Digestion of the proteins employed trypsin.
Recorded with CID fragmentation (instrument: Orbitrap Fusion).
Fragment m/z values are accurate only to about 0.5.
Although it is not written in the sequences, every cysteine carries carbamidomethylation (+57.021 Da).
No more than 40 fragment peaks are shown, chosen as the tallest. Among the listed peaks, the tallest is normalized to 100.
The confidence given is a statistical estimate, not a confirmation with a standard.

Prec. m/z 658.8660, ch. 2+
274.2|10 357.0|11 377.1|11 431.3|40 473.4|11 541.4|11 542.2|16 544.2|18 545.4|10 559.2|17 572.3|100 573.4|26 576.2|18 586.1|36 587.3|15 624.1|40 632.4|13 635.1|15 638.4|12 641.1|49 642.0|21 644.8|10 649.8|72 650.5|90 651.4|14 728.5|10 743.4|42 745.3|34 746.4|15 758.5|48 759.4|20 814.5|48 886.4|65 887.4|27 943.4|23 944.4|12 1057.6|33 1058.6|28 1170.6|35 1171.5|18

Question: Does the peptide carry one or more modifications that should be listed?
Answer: No reportable modification.

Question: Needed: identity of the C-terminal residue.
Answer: Lysine, symbol K.

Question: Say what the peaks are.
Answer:
572.3  b6
649.8  precursor-H2O^2+
886.4  b8
758.5  b7
431.3  y4
586.1  b11^2+
1170.6  b11
745.3  y6
1057.6  b10
887.4  b8 iso1
573.4  b6 iso1
943.4  b9
759.4  b7 iso1
1171.5  b11 iso1
559.2  y5
542.2  y5-NH3
746.4  y6 iso1
944.4  b9 iso1
541.4  y5-H2O
473.4  b5
728.5  y6-NH3

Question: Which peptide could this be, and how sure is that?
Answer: {"RTGSAVWQGNLK": "99%"}

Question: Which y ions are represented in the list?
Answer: y4, y5 and y6.